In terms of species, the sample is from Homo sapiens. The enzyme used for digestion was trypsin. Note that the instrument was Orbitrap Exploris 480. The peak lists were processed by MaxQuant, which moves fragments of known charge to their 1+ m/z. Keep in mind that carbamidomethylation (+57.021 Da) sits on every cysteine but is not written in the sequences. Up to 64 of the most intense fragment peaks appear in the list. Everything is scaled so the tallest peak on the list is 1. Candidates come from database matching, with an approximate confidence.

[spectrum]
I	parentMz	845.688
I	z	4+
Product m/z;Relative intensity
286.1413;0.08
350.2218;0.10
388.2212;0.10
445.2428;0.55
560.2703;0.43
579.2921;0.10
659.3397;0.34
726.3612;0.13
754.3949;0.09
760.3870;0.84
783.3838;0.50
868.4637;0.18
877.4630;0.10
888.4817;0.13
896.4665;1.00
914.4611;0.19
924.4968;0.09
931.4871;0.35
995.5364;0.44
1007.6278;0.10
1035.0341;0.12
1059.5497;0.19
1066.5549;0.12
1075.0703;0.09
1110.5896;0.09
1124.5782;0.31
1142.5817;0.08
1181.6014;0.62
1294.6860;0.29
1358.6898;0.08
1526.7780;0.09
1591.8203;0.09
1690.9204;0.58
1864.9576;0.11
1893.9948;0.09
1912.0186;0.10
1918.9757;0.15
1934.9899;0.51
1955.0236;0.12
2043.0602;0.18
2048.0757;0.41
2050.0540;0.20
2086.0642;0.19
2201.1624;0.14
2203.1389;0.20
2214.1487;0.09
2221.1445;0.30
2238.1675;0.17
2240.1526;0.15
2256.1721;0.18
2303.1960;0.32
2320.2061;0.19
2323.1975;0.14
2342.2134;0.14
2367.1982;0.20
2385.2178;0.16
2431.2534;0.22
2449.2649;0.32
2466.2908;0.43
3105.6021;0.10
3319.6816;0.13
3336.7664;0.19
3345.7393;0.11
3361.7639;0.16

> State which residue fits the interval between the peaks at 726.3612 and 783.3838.
A difference of 57.0226 is observed; it matches glycine (G), residue mass 57.0215.

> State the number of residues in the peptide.
32 residues long.

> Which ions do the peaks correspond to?
896.4665 -> b8, 760.3870 -> y8, 1181.6014 -> b11, 445.2428 -> y5, 1934.9899 -> b18, 783.3838 -> b7, 995.5364 -> b9, 560.2703 -> y6, 2466.2908 -> y24-H2O, 2048.0757 -> b19, 931.4871 -> y9, 659.3397 -> y7, 2449.2649 -> b23, 2303.1960 -> b22-H2O, 1124.5782 -> b10, 1294.6860 -> b12, 2431.2534 -> b23-H2O, 2203.1389 -> b21-NH3, 2367.1982 -> y23-H2O, 914.4611 -> y9-NH3, 2086.0642 -> y20, 1059.5497 -> y10, 2256.1721 -> y22, 868.4637 -> y17-NH3++, 2238.1675 -> y22-H2O, 2385.2178 -> y23, 726.3612 -> b6, 1955.0236 -> y19, 1066.5549 -> b20-NH3++, 1035.0341 -> y20-NH3++, 579.2921 -> b5, 350.2218 -> b3, 388.2212 -> y4, 1526.7780 -> b14, 1110.5896 -> b21++, 1075.0703 -> b20++, 286.1413 -> int(VEG), 1142.5817 -> y11-H2O

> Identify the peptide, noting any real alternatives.
VIHDNFGIVEGLMTTVHAITATQK[Carbamyl]TVDGPSGK (90%)

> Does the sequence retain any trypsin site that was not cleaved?
There are none.

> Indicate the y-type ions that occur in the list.
y4, y5, y6, y7, y8, y9, y10, y19, y20, y22 and y23.

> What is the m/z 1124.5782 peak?
For m/z 1124.5782, the assignment is b10: the first 10 residues (VIHDNFGIVE), charge 1+.

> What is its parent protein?
Glyceraldehyde-3-phosphate dehydrogenase (GAPDH, P04406), residues 163 to 194.